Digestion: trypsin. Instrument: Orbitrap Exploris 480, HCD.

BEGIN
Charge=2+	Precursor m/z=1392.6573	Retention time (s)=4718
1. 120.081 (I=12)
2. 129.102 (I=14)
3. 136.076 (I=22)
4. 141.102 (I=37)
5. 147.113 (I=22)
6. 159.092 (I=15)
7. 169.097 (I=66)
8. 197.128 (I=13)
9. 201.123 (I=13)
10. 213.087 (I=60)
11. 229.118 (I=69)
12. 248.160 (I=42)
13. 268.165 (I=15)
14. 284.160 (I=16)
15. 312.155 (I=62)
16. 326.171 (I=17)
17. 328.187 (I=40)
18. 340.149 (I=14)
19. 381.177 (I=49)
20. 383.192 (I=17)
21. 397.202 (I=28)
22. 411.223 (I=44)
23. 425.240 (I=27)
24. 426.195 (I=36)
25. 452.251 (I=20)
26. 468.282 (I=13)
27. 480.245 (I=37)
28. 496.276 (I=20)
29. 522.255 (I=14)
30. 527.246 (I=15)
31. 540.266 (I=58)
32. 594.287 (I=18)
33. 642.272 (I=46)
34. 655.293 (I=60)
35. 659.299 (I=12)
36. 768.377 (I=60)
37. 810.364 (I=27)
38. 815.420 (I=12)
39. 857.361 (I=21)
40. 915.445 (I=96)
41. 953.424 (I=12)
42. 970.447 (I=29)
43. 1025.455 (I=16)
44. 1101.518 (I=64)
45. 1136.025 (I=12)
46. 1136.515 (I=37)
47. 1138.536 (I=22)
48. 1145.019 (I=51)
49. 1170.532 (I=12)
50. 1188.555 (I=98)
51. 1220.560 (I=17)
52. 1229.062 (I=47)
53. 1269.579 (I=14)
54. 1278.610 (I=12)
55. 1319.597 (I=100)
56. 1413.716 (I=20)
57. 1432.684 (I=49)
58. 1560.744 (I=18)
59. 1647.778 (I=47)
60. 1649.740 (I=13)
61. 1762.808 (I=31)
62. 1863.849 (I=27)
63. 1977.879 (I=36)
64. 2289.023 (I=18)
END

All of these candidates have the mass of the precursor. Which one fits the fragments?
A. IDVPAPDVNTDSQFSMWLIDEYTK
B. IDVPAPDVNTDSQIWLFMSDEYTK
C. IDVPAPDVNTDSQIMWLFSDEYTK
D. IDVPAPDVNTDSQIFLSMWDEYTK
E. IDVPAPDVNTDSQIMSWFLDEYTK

Option E, IDVPAPDVNTDSQIMSWFLDEYTK.

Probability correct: 99%
Peak labels:
120.081,imm(F)
129.102,y1-H2O
136.076,imm(Y)
141.102,int PA-CO
147.113,y1
159.092,imm(W)
169.097,int PA
197.128,int VP
201.123,a2
213.087,int PD
229.118,b2
248.160,y2
268.165,int VPA
312.155,int DVP
328.187,b3
381.177,int PAPD
383.192,int DVPA
411.223,y3
425.240,b4
426.195,int PDVN
468.282,a5
480.245,int PAPDV
496.276,b5
522.255,y4-H2O
527.246,int PDVNT
540.266,y4
594.287,int PAPDVN
642.272,int PDVNTD
655.293,y5
768.377,y6
915.445,y7
1101.518,y8
1136.025,y19-H2O^2
1136.515,y19-NH3^2
1145.019,y19^2
1188.555,y9
1220.560,y21-NH3^2
1229.062,y21^2
1278.610,y22^2
1319.597,y10
1432.684,y11
1560.744,y12
1647.778,y13
1762.808,y14
1863.849,y15
1977.879,y16
2289.023,y19